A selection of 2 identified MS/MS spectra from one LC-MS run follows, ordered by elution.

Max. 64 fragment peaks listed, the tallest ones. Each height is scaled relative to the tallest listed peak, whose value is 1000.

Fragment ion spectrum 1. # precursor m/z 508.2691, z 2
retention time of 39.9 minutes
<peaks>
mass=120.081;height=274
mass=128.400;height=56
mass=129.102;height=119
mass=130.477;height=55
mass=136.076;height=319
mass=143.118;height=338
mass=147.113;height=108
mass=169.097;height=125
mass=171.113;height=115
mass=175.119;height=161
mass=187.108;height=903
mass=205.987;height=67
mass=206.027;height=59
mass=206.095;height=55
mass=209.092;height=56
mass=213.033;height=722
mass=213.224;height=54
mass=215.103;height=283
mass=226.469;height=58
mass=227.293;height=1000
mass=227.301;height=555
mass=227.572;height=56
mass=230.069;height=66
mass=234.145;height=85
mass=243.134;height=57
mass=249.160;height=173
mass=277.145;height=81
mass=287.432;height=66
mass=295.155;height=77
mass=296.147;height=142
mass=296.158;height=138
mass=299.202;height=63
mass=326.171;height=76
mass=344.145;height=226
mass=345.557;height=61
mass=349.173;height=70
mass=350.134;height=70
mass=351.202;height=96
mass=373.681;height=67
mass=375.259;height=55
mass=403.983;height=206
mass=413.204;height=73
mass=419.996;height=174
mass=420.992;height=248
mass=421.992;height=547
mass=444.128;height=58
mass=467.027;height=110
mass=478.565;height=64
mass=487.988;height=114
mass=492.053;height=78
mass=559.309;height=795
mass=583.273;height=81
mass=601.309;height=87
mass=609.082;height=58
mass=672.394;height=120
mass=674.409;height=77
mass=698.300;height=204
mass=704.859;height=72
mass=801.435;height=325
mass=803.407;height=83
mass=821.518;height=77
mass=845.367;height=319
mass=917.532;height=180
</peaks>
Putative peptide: DVEIPLDSK
Conf.: high
Competing matches: none in contention
Modifications: none
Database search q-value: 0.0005
Protein: Laminin subunit alpha-4 (LAMA4, Q16363)
Assigned peaks:
<peaks>
mass=120.081;height=274 "none"
mass=128.400;height=56 "none"
mass=129.102;height=119 "y1-H2O"
mass=130.477;height=55 "none"
mass=136.076;height=319 "none"
mass=143.118;height=338 "none"
mass=147.113;height=108 "y1"
mass=169.097;height=125 "none"
mass=171.113;height=115 "none"
mass=175.119;height=161 "none"
mass=187.108;height=903 "a2"
mass=205.987;height=67 "none"
mass=206.027;height=59 "none"
mass=206.095;height=55 "none"
mass=209.092;height=56 "none"
mass=213.033;height=722 "none"
mass=213.224;height=54 "none"
mass=215.103;height=283 "b2"
mass=226.469;height=58 "none"
mass=227.293;height=1000 "none"
mass=227.301;height=555 "none"
mass=227.572;height=56 "none"
mass=230.069;height=66 "none"
mass=234.145;height=85 "y2"
mass=243.134;height=57 "none"
mass=249.160;height=173 "none"
mass=277.145;height=81 "none"
mass=287.432;height=66 "none"
mass=295.155;height=77 "none"
mass=296.147;height=142 "none"
mass=296.158;height=138 "none"
mass=299.202;height=63 "none"
mass=326.171;height=76 "int. PLD"
mass=344.145;height=226 "b3"
mass=345.557;height=61 "none"
mass=349.173;height=70 "y3"
mass=350.134;height=70 "none"
mass=351.202;height=96 "none"
mass=373.681;height=67 "none"
mass=375.259;height=55 "none"
mass=403.983;height=206 "none"
mass=413.204;height=73 "int. PLDS"
mass=419.996;height=174 "none"
mass=420.992;height=248 "none"
mass=421.992;height=547 "none"
mass=444.128;height=58 "none"
mass=467.027;height=110 "none"
mass=478.565;height=64 "none"
mass=487.988;height=114 "none"
mass=492.053;height=78 "none"
mass=559.309;height=795 "y5"
mass=583.273;height=81 "none"
mass=601.309;height=87 "none"
mass=609.082;height=58 "none"
mass=672.394;height=120 "y6"
mass=674.409;height=77 "none"
mass=698.300;height=204 "none"
mass=704.859;height=72 "none"
mass=801.435;height=325 "y7"
mass=803.407;height=83 "none"
mass=821.518;height=77 "none"
mass=845.367;height=319 "none"
mass=917.532;height=180 "none"
</peaks>

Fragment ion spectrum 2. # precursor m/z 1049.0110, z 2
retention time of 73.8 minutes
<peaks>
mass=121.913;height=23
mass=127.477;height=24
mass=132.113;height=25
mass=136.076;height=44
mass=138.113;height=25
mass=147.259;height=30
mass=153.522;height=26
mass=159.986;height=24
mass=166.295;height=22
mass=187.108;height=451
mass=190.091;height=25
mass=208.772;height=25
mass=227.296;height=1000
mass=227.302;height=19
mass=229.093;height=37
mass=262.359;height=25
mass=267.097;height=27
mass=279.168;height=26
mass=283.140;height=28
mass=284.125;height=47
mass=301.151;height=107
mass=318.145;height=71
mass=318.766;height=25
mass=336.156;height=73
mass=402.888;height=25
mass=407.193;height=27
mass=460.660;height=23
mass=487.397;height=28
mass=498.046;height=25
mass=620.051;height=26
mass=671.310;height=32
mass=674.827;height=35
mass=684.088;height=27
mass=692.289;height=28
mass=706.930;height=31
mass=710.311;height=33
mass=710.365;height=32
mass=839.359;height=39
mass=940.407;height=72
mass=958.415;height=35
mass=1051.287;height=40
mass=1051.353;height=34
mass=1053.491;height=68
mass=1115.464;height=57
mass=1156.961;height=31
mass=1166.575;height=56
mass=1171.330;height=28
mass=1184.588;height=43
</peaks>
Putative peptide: ATYATSDFTLLELNNAANPA
Conf.: fairly high
Competing matches: none in contention
Modifications: none
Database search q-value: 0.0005
Protein: Protease 1 (P15636)
Assigned peaks:
<peaks>
mass=121.913;height=23 "none"
mass=127.477;height=24 "none"
mass=132.113;height=25 "none"
mass=136.076;height=44 "imm Y"
mass=138.113;height=25 "none"
mass=147.259;height=30 "none"
mass=153.522;height=26 "none"
mass=159.986;height=24 "none"
mass=166.295;height=22 "none"
mass=187.108;height=451 "y2"
mass=190.091;height=25 "none"
mass=208.772;height=25 "none"
mass=227.296;height=1000 "none"
mass=227.302;height=19 "none"
mass=229.093;height=37 "none"
mass=262.359;height=25 "none"
mass=267.097;height=27 "none"
mass=279.168;height=26 "none"
mass=283.140;height=28 "y3-H2O"
mass=284.125;height=47 "y3-NH3"
mass=301.151;height=107 "y3"
mass=318.145;height=71 "b3-H2O"
mass=318.766;height=25 "none"
mass=336.156;height=73 "b3"
mass=402.888;height=25 "none"
mass=407.193;height=27 "b4"
mass=460.660;height=23 "none"
mass=487.397;height=28 "none"
mass=498.046;height=25 "none"
mass=620.051;height=26 "none"
mass=671.310;height=32 "y7"
mass=674.827;height=35 "none"
mass=684.088;height=27 "none"
mass=692.289;height=28 "b7-H2O"
mass=706.930;height=31 "none"
mass=710.311;height=33 "none"
mass=710.365;height=32 "none"
mass=839.359;height=39 "b8-H2O"
mass=940.407;height=72 "b9-H2O"
mass=958.415;height=35 "b9"
mass=1051.287;height=40 "none"
mass=1051.353;height=34 "none"
mass=1053.491;height=68 "b10-H2O"
mass=1115.464;height=57 "none"
mass=1156.961;height=31 "none"
mass=1166.575;height=56 "b11-H2O"
mass=1171.330;height=28 "none"
mass=1184.588;height=43 "b11"
</peaks>

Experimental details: The sample was taken from Homo sapiens. The protease used was trypsin. Data were collected with HCD fragmentation on Orbitrap Exploris 480.